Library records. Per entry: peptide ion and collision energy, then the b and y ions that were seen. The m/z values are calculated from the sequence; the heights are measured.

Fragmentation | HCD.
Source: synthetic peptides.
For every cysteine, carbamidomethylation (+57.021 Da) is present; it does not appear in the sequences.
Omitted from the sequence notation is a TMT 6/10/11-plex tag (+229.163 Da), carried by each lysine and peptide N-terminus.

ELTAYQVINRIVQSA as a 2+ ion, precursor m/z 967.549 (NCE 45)
177.087 20 "y2" | 305.146 20 "y3"
359.213 1000 "b1" | 472.297 360 "b2"
573.345 370 "b3" | 644.382 550 "b4"
673.399 40 "y6" | 709.404 30 "b10^2"
787.442 40 "y7" | 807.445 270 "b5"
900.526 40 "y8" | 935.504 310 "b6"
999.595 30 "y9" | 1034.572 90 "b7"
1127.653 30 "y10" | 1147.656 20 "b8"
1261.699 10 "b9" | 1290.716 40 "y11"
1361.754 40 "y12" | 1462.801 20 "y13"
1575.885 20 "y14"

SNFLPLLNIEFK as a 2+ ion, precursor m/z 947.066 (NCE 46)
317.202 340 "b1" | 376.276 230 "y1"
431.245 1000 "b2" | 523.344 230 "y2"
578.314 810 "b3" | 652.387 110 "y3"
691.398 420 "b4" | 765.471 50 "y4"
788.450 50 "b5" | 879.514 40 "y5"
901.534 70 "b6" | 992.598 20 "y6"
1014.619 10 "b7" | 1202.735 20 "y8"

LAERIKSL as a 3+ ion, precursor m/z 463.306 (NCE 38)
132.102 239 "y1" | 219.134 366 "y2"
343.254 676 "b1" | 350.221 535 "b4^2"
414.291 859 "b2" | 423.292 493 "y5^2"
523.332 592 "y7^2" | 543.334 676 "b3"
576.392 1000 "y3" | 689.476 422 "y4"
812.519 141 "b5"

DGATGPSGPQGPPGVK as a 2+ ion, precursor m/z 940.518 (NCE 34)
345.197 1000 "b1" | 376.276 320 "y1"
402.219 20 "b2" | 473.256 100 "b3"
475.344 40 "y2" | 532.366 60 "y3"
574.303 160 "b4" | 629.418 160 "y4"
631.325 160 "b5" | 653.869 20 "y12^2"
704.393 30 "y13^2" | 726.471 500 "y5"
768.423 30 "y15^2" | 783.493 380 "y6"
815.410 110 "b7" | 872.431 170 "b8"
1008.604 150 "y8" | 1065.625 110 "y9"
1097.542 180 "b10" | 1154.564 210 "b11"
1249.710 90 "y11" | 1306.732 100 "y12"
1405.691 30 "b14" | 1407.779 40 "y13"
1504.759 80 "b15" | 1535.838 270 "y15"

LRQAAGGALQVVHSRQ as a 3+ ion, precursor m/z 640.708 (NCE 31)
147.076 310 "y1" | 264.138 70 "y4^2"
303.178 20 "y2" | 313.672 20 "y5^2"
363.206 50 "y6^2" | 385.248 30 "b5^2"
390.210 90 "y3" | 427.236 40 "y7^2"
477.788 210 "b8^2" | 483.778 60 "y8^2"
527.268 310 "y4" | 534.330 290 "b9^2"
576.318 60 "y11^2" | 598.359 1000 "b10^2"
626.337 330 "y5" | 647.893 340 "b11^2"
697.427 190 "b12^2" | 725.405 240 "y6"
765.957 60 "b13^2" | 853.464 180 "y7"
954.568 70 "b8" | 966.548 40 "y8"
1067.652 70 "b9"

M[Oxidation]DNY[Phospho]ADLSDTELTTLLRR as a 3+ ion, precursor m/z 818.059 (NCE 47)
175.119 1000 "y1" | 279.198 30 "y4^2"
329.722 40 "y5^2" | 331.220 90 "y2"
377.206 40 "b1" | 380.245 50 "y6^2"
436.787 130 "y7^2" | 444.304 50 "y3"
492.233 70 "b2" | 501.309 30 "y8^2"
551.833 270 "y9^2" | 557.388 50 "y4"
606.275 190 "b3" | 609.346 40 "y10^2"
652.862 50 "y11^2" | 658.436 60 "y5"
709.404 90 "y12^2" | 759.484 70 "y6"
849.305 50 "b4" | 872.568 40 "y7"
1035.369 120 "b6" | 1102.658 30 "y9"

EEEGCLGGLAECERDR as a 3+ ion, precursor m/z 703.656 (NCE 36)
175.119 1000 "y1" | 223.627 260 "y3^2"
288.148 40 "y4^2" | 290.146 110 "y2"
359.213 170 "b1" | 368.164 220 "y5^2"
432.685 40 "y6^2" | 446.247 30 "y3"
468.204 80 "y7^2" | 488.255 200 "b2"
524.746 60 "y8^2" | 553.256 110 "y9^2"
575.290 30 "y4" | 581.767 100 "y10^2"
617.298 290 "b3" | 638.309 100 "y11^2"
674.319 340 "b4" | 746.835 260 "y13^2"
811.357 140 "y14^2" | 834.350 660 "b5"
864.363 40 "y6" | 875.878 190 "y15^2"
910.411 70 "b14^2" | 935.400 60 "y7"
947.434 150 "b6" | 967.925 820 "b15^2"
1004.456 140 "b7" | 1061.477 560 "b8"
1162.527 40 "y10" | 1174.561 70 "b9"
1245.598 50 "b10" | 1374.641 50 "b11"
1663.714 20 "b13"

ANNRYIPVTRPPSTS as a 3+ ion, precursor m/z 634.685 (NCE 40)
106.050 50 "y1" | 207.098 130 "y2"
294.130 20 "y3" | 301.207 340 "b1"
343.201 960 "b4^2" | 391.182 150 "y4"
415.250 270 "b2" | 424.732 310 "b5^2"
471.256 70 "y9^2" | 481.274 610 "b6^2"
488.235 970 "y5" | 529.293 210 "b3"
529.801 140 "b7^2" | 579.335 530 "b8^2"
629.859 160 "b9^2" | 644.336 70 "y6"
685.394 330 "b4" | 687.380 110 "y12^2"
707.909 40 "b10^2" | 744.402 30 "y13^2"
745.384 200 "y7" | 801.423 30 "y14^2"
844.452 140 "y8" | 848.458 30 "b5"
941.505 1000 "y9" | 961.542 50 "b6"
1054.589 140 "y10" | 1217.652 140 "y11"

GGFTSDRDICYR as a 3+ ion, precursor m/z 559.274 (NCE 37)
175.119 630 "y1" | 249.610 10 "y3^2"
287.192 50 "b1" | 338.182 170 "y2"
344.213 250 "b2" | 441.716 1000 "y6^2"
475.748 150 "b7^2" | 491.282 580 "b3"
498.213 420 "y3" | 499.230 130 "y7^2"
533.262 890 "b8^2" | 542.746 70 "y8^2"
589.804 300 "b9^2" | 592.329 300 "b4"
611.297 660 "y4" | 666.804 30 "y10^2"
669.819 440 "b10^2" | 679.361 120 "b5"
695.314 70 "y11^2" | 726.324 470 "y5"
751.351 260 "b11^2" | 794.388 410 "b6"
882.425 20 "y6"

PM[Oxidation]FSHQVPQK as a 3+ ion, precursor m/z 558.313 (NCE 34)
301.197 250 "y3^2" | 350.731 20 "y4^2"
376.276 160 "y1" | 423.212 180 "b5^2"
474.258 40 "b2" | 487.242 760 "b6^2"
504.334 90 "y2" | 536.776 170 "b7^2"
601.387 1000 "y3" | 621.327 20 "b3"
700.456 100 "y4" | 708.359 60 "b4"
845.418 100 "b5" | 973.476 20 "b6"
1072.545 20 "b7"